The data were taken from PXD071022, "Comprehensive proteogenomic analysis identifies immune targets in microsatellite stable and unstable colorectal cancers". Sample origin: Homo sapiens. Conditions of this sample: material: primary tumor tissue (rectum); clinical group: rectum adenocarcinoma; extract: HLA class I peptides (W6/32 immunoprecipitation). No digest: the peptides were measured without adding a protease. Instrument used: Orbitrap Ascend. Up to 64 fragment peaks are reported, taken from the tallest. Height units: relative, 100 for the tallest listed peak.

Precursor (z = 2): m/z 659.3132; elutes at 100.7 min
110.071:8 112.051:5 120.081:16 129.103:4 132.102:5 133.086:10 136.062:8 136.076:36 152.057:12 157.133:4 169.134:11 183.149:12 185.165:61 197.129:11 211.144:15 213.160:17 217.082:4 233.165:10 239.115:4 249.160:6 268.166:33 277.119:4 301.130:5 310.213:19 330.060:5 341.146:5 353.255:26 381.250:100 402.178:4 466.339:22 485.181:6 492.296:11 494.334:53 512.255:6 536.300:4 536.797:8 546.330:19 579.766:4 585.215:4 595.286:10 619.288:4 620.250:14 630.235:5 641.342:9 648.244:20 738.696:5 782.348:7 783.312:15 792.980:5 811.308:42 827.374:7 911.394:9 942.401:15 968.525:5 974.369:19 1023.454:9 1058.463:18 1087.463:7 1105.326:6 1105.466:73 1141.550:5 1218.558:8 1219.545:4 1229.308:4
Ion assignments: y1 +L = 132.102, y4 +HYY = 595.286, y6 +MT = 827.374, y7 +D = 942.401, y8 +Y = 1105.466, y9 +L = 1218.558, b2 +VL = 213.160, b8 = 1023.454, y8-H2O = 1087.463, a2 = 185.165, internal THY = 402.178, internal DMTH = 485.181, imm H = 110.071, imm Y = 136.076
Hits:
1. VLYDMTHYYL - confident
Modified residues: none
Mass error: +0.6 ppm
Backbone bonds with an ion: 7 of 9
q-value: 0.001
Precursor neutral mass: 1316.612 Da
Order not shown by the fragments: M5-T6, H7-Y8